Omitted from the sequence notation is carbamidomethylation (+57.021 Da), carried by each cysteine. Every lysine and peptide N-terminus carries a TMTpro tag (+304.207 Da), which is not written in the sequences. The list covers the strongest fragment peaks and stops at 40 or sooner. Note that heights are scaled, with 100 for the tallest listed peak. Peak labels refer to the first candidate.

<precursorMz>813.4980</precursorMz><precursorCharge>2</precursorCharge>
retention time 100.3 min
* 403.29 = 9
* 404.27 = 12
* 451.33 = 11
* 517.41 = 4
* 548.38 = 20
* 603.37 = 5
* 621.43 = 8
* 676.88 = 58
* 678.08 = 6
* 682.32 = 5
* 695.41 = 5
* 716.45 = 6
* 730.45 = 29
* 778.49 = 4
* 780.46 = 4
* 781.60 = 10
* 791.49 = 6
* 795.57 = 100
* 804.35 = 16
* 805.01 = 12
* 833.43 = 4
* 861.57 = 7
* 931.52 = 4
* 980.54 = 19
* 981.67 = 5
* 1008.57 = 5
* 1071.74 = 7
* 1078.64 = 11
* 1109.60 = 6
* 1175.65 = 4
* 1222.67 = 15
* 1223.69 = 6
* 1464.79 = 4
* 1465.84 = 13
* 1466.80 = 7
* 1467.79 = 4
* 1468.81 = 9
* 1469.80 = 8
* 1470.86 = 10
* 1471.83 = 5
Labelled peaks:
  451.33 y1
  548.38 y2
  695.41 y3
  1222.67 y8
  404.27 b1
  603.37 b3
  716.45 b4
  931.52 b6
  1078.64 b7
  1175.65 b8
  791.49 y4-H2O
  804.35 precursor-H2O^2
  1223.69 y8+i
Call: VAQLTNFPK - confident
Elemental formula: C63[13C]14H126N14[15N]4O19
Monoisotopic mass: 1624.9798 Da
Error: +1.0 ppm
Backbone bonds with an ion: 6 of 8
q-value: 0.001
Protein match: Pogo transposable element with ZNF domain (POGZ, Q7Z3K3)
Location: 481-489
Neutral mass: 1624.981 Da

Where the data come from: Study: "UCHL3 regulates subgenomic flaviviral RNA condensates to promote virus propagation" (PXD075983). Biological source: Homo sapiens. Recorded for this sample: strain: HEK293; material: streptavidin pulldown of cell lysate; extract: biotinylated proteins (BASU proximity labelling, streptavidin enrichment); mixed conditions: ZIKV sfRNA-BoxB or control RNA motif, Zika virus or mock infection. Protein cleavage by trypsin. The instrument in this experiment was Q Exactive HF; ions were fragmented by CID. Fragment tolerance: 0.5 m/z.